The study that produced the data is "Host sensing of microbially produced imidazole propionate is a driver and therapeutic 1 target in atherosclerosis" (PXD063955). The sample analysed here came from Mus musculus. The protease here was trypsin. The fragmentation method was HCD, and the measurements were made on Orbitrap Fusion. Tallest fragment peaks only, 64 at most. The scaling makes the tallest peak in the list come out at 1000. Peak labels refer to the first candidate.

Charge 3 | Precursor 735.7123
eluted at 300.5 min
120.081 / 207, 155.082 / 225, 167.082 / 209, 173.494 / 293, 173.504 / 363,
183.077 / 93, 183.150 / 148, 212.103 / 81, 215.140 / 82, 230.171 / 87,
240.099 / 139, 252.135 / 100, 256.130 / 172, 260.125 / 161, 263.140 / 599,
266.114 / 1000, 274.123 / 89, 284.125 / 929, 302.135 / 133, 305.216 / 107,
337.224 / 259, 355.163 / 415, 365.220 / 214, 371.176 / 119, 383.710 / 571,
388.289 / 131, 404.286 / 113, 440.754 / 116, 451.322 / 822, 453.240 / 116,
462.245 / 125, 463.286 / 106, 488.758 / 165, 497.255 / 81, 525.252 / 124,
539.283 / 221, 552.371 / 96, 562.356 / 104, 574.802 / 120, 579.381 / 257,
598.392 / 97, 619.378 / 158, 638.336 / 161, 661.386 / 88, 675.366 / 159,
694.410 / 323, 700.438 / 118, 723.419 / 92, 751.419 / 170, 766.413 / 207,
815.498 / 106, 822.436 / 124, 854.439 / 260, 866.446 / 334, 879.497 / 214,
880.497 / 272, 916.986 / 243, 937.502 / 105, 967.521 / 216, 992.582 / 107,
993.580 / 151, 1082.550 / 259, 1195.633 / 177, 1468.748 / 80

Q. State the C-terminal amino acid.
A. K (lysine).

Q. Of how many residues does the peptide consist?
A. It has 17 residues.

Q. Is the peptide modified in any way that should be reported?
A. Yes, modified as follows: acetylation on the N-terminus, carbamidomethylation on C9, carbamidomethylation on C14 and a TMTpro tag on K17.

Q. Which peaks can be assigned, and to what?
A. 451.322 = y1; 579.381 = y2; 694.410 = y3; 854.439 = y4; 967.521 = y5; 1082.550 = y6; 1195.633 = y7; 1468.748 = y9; 916.986 = y13++; 302.135 = b3; 562.356 = y2-NH3; 183.077 = b2-H2O; 284.125 = b3-H2O; 355.163 = b4-H2O; 252.135 = PGP internal; 365.220 = PGPI internal; 371.176 = PIC(+57.02) internal; 525.252 = PGPIC(+57.02) internal; 638.336 = PGPIC(+57.02)L internal; 305.216 = intact tag

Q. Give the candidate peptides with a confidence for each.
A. (+42.01)-GTTAPGPIC(+57.02)LLDLC(+57.02)DQK(+304.21)
Match confidence: confident